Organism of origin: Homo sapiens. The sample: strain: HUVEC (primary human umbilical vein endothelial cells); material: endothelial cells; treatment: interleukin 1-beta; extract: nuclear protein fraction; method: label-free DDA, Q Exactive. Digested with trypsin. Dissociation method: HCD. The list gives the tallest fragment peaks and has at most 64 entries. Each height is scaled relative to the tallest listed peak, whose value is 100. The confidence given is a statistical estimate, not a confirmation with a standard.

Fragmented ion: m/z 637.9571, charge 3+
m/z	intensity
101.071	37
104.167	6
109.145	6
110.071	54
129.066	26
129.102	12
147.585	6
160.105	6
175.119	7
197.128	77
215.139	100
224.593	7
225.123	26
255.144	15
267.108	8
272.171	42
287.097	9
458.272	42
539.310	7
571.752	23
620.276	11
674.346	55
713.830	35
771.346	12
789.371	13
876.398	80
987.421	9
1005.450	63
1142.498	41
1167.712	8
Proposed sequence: EIQN(deam)GNLHESDSESVPR
How sure: 0.85
Alternatives: none
Matched intensity: 88%
Source protein: Kinectin (KTN1, Q86UP2)
Neutral mass: 1910.849 Da
Labelled peaks: {"y1": 175.12, "y2": 272.17, "y4": 458.27, "y6": 674.35, "y7": 789.37, "y8": 876.40, "y9": 1005.45, "y10": 1142.50, "y10^2": 571.75, "y13^2": 713.83, "y14^2": 771.35, "y2-NH3": 255.14, "b2-H2O": 225.12, "a2": 215.14, "int(VP)": 197.13, "int(HE)": 267.11, "int(N(deam)GN)": 287.10, "immonium Q": 101.07, "immonium H": 110.07}